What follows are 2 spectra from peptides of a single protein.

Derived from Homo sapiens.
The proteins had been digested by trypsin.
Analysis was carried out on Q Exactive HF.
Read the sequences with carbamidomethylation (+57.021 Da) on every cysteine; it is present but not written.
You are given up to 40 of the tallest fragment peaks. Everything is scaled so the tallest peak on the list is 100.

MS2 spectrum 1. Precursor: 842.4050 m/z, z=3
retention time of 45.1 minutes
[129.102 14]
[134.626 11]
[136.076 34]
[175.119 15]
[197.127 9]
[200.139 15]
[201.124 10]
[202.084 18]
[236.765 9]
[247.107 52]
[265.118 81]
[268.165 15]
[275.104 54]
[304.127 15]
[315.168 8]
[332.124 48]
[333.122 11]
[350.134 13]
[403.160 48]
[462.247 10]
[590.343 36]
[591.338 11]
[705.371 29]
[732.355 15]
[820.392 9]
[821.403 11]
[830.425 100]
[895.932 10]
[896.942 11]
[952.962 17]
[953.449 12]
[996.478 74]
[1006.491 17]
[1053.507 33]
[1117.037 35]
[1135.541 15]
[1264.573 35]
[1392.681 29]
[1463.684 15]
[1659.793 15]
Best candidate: EYGALSNMPVAKEESVDDKWTR
Certainty: very high, 99%
Matched peaks:
[129.102 14] (?)
[134.626 11] (?)
[136.076 34] (Imm-Y)
[175.119 15] (y1)
[197.127 9] (internal PV)
[200.139 15] (internal AK)
[201.124 10] (internal LS)
[202.084 18] (internal SN)
[236.765 9] (?)
[247.107 52] (?)
[265.118 81] (a2)
[268.165 15] (internal PVA)
[275.104 54] (b2-H2O)
[304.127 15] (?)
[315.168 8] (internal LSN)
[332.124 48] (b3-H2O)
[333.122 11] (internal SNM)
[350.134 13] (b3)
[403.160 48] (b4-H2O)
[462.247 10] (y3)
[590.343 36] (y4)
[591.338 11] (?)
[705.371 29] (y5)
[732.355 15] (y12++)
[820.392 9] (y6)
[821.403 11] (y14-H2O++)
[830.425 100] (y14++)
[895.932 10] (y15++)
[896.942 11] (?)
[952.962 17] (y16++)
[953.449 12] (?)
[996.478 74] (y17++)
[1006.491 17] (y8)
[1053.507 33] (?)
[1117.037 35] (y20++)
[1135.541 15] (y9)
[1264.573 35] (y10)
[1392.681 29] (y11)
[1463.684 15] (y12)
[1659.793 15] (?)

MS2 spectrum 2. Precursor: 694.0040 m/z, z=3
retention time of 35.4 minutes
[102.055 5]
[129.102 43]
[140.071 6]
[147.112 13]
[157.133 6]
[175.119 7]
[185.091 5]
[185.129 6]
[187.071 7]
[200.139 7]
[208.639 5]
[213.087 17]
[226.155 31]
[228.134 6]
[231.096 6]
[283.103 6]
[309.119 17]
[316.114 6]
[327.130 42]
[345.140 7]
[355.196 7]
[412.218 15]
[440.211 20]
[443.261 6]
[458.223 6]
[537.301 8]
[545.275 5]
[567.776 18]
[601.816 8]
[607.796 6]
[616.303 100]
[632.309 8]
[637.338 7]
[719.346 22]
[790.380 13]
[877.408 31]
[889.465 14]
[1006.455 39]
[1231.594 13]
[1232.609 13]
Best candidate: ETNLLYDPKESASSNQQR
Certainty: very high, 99%
Matched peaks:
[102.055 5] (a1)
[129.102 43] (?)
[140.071 6] (?)
[147.112 13] (?)
[157.133 6] (?)
[175.119 7] (y1)
[185.091 5] (?)
[185.129 6] (?)
[187.071 7] (?)
[200.139 7] (internal NL-CO)
[208.639 5] (?)
[213.087 17] (b2-H2O)
[226.155 31] (internal PK)
[228.134 6] (internal NL)
[231.096 6] (b2)
[283.103 6] (?)
[309.119 17] (?)
[316.114 6] (?)
[327.130 42] (b3-H2O)
[345.140 7] (b3)
[355.196 7] (internal PKE)
[412.218 15] (?)
[440.211 20] (b4-H2O)
[443.261 6] (?)
[458.223 6] (b4)
[537.301 8] (?)
[545.275 5] (y4)
[567.776 18] (y10++)
[601.816 8] (?)
[607.796 6] (y11-NH3++)
[616.303 100] (y11++)
[632.309 8] (y5)
[637.338 7] (?)
[719.346 22] (y6)
[790.380 13] (y7)
[877.408 31] (y8)
[889.465 14] (?)
[1006.455 39] (y9)
[1231.594 13] (y11)
[1232.609 13] (?)

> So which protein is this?
Glutamyl aminopeptidase (ENPEP, Q07075).

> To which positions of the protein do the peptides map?
EYGALSNMPVAKEESVDDKWTR (252-273), ETNLLYDPKESASSNQQR (369-386).

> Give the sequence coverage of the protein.
4% of the sequence (40 out of 957 residues).